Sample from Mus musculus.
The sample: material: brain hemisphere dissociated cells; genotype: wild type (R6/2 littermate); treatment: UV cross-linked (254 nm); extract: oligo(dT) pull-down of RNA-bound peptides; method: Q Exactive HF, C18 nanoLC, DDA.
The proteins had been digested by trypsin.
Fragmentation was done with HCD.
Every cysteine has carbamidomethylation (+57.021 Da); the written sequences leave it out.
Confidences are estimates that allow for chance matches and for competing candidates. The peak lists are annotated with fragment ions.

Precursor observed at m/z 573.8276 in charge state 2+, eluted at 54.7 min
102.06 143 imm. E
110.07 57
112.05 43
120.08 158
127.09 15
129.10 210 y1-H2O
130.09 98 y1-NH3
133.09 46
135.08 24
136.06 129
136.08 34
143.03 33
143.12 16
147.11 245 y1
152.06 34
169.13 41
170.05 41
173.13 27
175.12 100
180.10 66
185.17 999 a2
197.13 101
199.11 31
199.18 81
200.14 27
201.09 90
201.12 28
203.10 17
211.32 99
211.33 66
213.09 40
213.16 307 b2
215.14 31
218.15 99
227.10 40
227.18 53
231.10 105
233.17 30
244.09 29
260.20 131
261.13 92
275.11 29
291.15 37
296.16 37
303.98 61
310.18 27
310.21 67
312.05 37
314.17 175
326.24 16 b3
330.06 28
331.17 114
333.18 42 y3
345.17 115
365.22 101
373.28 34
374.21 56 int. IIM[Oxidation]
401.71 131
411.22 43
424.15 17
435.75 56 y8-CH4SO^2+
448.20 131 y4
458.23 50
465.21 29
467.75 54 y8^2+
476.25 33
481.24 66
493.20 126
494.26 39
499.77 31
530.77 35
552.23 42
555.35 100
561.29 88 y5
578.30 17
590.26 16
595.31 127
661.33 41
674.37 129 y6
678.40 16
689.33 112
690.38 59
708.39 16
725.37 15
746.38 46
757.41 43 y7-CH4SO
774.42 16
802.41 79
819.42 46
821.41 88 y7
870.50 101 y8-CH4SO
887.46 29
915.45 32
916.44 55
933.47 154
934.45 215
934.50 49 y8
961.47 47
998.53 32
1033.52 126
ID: VIIM[Oxidation]ILN[Deamidated]GEK 0.99
PTMs: oxidation on M4 and deamidation on N7
Elemental formula: C51H91N11O16S
Backbone bonds with an ion: 7 of 9
Observed mass: 1145.641 Da
Residues whose order the peaks leave open: V1-I2, G8-E9